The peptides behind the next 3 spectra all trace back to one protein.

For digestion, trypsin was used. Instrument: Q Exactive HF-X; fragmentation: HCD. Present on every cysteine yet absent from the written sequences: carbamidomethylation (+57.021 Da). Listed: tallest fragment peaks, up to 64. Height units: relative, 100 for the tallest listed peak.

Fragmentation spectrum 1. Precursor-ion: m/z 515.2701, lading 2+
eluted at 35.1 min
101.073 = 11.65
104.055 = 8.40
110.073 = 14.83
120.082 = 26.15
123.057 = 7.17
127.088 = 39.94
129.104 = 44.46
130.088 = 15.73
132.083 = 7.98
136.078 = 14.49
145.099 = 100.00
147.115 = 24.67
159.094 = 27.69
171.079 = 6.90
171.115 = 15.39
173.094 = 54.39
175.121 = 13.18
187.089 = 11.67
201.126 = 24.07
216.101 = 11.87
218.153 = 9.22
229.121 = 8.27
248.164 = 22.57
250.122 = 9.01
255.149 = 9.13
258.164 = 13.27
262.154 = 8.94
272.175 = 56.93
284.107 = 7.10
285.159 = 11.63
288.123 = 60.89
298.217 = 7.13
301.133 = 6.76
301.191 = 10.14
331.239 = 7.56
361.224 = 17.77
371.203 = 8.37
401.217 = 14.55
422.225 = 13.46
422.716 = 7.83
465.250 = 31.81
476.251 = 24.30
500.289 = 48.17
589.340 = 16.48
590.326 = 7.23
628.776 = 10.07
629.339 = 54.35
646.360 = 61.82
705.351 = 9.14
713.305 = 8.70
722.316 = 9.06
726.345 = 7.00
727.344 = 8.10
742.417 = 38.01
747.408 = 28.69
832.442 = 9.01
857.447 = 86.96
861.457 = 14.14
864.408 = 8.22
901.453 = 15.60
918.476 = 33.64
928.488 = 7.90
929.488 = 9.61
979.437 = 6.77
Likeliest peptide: TADLEVEPR [99%]
Peak annotations: [(145.099, "a2"), (173.094, "b2"), (175.121, "y1"), (255.149, "y2-NH3"), (272.175, "y2"), (288.123, "b3"), (401.217, "y3"), (500.289, "y4"), (629.339, "y5"), (742.417, "y6"), (857.447, "y7"), (928.488, "y8")]

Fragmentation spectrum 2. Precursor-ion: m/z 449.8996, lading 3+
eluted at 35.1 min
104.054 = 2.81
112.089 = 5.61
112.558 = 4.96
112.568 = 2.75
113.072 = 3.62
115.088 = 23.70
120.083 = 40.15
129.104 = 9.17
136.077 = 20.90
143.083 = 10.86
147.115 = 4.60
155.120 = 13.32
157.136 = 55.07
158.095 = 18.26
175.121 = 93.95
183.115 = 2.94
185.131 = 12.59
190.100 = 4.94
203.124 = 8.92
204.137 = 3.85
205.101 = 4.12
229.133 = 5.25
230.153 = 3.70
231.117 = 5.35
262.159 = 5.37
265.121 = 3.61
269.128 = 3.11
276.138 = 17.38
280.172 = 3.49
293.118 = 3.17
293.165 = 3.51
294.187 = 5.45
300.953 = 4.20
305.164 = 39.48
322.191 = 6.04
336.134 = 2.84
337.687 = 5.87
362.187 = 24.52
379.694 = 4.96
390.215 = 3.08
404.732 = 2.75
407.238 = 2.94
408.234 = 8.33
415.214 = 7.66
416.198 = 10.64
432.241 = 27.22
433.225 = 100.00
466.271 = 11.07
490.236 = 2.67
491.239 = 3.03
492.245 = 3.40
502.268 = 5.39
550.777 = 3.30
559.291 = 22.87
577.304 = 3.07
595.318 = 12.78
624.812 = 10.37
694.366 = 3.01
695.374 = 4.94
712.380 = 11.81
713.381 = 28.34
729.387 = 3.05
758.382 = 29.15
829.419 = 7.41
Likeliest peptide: VMNLTDDRVER [99%]
Peak annotations: [(104.054, "Imm-M"), (112.089, "Imm-R-NH3"), (158.095, "y1-NH3"), (175.121, "y1"), (203.124, "a2"), (231.117, "b2"), (280.172, "y4²⁺"), (337.687, "y5²⁺"), (502.268, "y8²⁺"), (550.777, "y9-NH3²⁺"), (559.291, "b5"), (624.812, "y10²⁺")]

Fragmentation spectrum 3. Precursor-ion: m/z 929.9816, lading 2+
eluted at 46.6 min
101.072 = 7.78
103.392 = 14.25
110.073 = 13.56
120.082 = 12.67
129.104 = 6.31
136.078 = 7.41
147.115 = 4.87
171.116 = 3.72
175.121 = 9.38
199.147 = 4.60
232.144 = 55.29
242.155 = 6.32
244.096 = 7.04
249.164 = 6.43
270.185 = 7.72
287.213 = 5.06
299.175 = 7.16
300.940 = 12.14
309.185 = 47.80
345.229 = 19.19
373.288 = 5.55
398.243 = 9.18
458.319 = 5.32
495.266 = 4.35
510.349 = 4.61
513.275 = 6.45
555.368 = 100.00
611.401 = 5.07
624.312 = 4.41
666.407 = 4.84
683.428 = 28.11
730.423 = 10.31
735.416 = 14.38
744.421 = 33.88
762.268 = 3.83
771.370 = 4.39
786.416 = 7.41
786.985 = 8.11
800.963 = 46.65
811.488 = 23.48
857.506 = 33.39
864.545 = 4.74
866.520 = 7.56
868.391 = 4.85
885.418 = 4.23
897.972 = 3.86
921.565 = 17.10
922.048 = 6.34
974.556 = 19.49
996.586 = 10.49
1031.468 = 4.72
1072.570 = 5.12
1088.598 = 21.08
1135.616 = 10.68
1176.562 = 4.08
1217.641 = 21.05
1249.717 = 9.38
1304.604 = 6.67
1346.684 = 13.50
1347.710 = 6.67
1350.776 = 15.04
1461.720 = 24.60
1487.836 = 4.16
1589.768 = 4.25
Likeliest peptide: VGIQDEENYQQPLLGR [99%]
Peak annotations: [(101.072, "Imm-Q"), (129.104, "a2"), (136.078, "Imm-Y"), (171.116, "internal GI"), (175.121, "y1"), (232.144, "y2"), (242.155, "internal IQ"), (244.096, "internal QD"), (270.185, "b3"), (299.175, "internal GIQ"), (345.229, "y3"), (398.243, "b4"), (458.319, "y4"), (495.266, "b5-H2O"), (513.275, "b5"), (555.368, "y5"), (624.312, "b6-H2O"), (666.407, "y6-NH3"), (683.428, "y6"), (811.488, "y7"), (974.556, "y8"), (1088.598, "y9"), (1217.641, "y10"), (1346.684, "y11"), (1461.720, "y12"), (1589.768, "y13")]

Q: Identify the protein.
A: Phosphomannomutase/phosphoglucomutase (RAK27_15555, A0AAW9K5Q0, Carnobacterium maltaromaticum).

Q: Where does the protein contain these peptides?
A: VMNLTDDRVER (29-39), VGIQDEENYQQPLLGR (187-202), TADLEVEPR (440-448).

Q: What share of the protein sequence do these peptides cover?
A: The covered part amounts to 36 of 511 residues (7%).